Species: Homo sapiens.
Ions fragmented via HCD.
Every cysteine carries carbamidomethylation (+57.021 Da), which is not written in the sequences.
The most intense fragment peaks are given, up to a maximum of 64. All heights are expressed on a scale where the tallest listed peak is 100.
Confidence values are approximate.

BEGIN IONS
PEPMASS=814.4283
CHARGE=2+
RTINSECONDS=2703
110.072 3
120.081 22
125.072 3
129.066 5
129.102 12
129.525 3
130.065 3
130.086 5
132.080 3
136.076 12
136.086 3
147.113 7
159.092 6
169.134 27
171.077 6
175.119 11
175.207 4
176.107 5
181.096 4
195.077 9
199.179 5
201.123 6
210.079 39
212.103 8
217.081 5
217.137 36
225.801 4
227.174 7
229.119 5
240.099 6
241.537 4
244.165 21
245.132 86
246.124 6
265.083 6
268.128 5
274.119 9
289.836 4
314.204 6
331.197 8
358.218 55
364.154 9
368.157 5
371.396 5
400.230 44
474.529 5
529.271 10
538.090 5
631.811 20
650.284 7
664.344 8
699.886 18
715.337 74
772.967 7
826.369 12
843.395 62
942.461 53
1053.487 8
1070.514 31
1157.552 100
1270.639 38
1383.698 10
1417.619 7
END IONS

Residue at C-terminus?
Arginine, written R.

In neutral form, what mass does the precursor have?
Neutral mass: 1626.842 Da; formula: (m/z − 1.00728) × 2.

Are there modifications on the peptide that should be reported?
Negative.

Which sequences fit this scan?
LMLLSQVQGEEPQR [99%]

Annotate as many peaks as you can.
175.119 (y1), 400.230 (y3), 529.271 (y4), 715.337 (y6), 843.395 (y7), 942.461 (y8), 1070.514 (y9), 1157.552 (y10), 1270.639 (y11), 245.132 (b2), 358.218 (b3), 826.369 (y7-NH3), 1053.487 (y9-NH3), 217.137 (a2), 199.179 (int(LL-CO)), 201.123 (int(LS)), 227.174 (int(LL))

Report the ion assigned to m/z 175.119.
For m/z 175.119, the assignment is y1: the last residue (R), charge 1+.

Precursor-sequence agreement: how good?
Theoretical m/z 814.4272; mass error +1.3 ppm.